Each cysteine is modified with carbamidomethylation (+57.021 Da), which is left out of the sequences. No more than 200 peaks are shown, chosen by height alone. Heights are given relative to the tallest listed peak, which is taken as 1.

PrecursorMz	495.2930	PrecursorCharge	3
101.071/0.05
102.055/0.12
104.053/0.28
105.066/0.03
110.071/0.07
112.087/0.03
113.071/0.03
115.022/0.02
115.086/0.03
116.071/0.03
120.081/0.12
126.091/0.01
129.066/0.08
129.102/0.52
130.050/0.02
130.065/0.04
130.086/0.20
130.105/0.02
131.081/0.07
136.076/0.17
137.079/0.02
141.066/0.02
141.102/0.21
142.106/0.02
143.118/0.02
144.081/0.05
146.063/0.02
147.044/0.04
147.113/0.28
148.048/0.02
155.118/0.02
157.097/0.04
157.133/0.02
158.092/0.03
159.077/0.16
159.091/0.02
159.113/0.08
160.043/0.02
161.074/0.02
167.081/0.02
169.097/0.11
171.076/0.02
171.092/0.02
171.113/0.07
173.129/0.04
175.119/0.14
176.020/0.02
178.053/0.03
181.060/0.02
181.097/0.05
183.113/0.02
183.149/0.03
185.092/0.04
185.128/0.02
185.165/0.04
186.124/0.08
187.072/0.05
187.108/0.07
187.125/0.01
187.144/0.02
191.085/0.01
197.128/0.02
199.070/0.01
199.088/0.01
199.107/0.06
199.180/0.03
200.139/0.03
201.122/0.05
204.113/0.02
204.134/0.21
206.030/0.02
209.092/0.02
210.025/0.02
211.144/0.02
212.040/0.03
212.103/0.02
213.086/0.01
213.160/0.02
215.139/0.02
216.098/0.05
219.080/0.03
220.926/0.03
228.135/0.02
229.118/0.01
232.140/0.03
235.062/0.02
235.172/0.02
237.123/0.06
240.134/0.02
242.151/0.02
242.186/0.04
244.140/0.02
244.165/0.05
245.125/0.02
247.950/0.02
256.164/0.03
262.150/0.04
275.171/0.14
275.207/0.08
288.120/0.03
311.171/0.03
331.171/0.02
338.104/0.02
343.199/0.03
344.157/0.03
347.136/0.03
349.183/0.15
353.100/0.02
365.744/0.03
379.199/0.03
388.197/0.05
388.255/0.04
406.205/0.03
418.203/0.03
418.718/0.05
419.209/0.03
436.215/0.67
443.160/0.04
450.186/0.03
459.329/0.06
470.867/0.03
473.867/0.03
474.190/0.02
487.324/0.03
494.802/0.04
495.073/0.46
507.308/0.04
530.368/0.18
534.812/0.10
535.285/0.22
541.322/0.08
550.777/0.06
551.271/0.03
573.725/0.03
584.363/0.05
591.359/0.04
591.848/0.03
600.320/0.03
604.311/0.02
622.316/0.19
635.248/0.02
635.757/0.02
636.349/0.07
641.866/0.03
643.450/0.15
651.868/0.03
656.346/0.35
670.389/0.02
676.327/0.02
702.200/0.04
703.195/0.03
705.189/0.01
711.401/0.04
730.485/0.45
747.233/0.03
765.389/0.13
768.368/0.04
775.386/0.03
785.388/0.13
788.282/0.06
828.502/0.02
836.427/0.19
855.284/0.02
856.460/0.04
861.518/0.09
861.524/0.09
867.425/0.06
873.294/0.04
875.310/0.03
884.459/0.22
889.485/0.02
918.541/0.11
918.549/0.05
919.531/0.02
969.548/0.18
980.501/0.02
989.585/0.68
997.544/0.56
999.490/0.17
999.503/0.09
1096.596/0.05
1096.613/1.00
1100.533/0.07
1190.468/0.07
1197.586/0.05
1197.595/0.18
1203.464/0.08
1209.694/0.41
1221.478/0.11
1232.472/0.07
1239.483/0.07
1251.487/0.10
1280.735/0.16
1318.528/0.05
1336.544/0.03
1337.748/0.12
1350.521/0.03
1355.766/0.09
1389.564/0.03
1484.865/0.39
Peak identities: y1 +K at 147.113, y2 +G at 204.134, y3 +A at 275.171, y4 +I at 388.255, y5 +V at 487.324, y5 2+ at 244.165, b4 at 541.322, b5 +D at 656.346, b6 +E at 785.388, b7 +V at 884.459, b8 +I at 997.544, b9 +V at 1096.613, b10 +I at 1209.694, b11 +A at 1280.735, b12 +G at 1337.748, y1-H2O at 129.102, y1-NH3 at 130.086, y2-H2O at 186.124, y2-NH3 at 187.108, b6-NH3 at 768.368, b7-NH3 at 867.425, a7 at 856.460, a8 at 969.548, int(IAG) at 242.151, Imm-E at 102.055, Imm-R-NH3 at 112.087, y2-H2O M+1 at 187.125
Rank 1: IRRDDEVIVIAGK 0.99
Molecular formula: C64H114N20O20; Theoretical neutral mass: 1482.8518 Da; Error: +3.6 ppm; Share of listed intensity explained: 32%; Precursor neutral mass: 1482.857 Da

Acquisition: Digestion of the proteins employed trypsin. Fragment m/z values are singly charged equivalents where a charge could be assigned, and as recorded otherwise.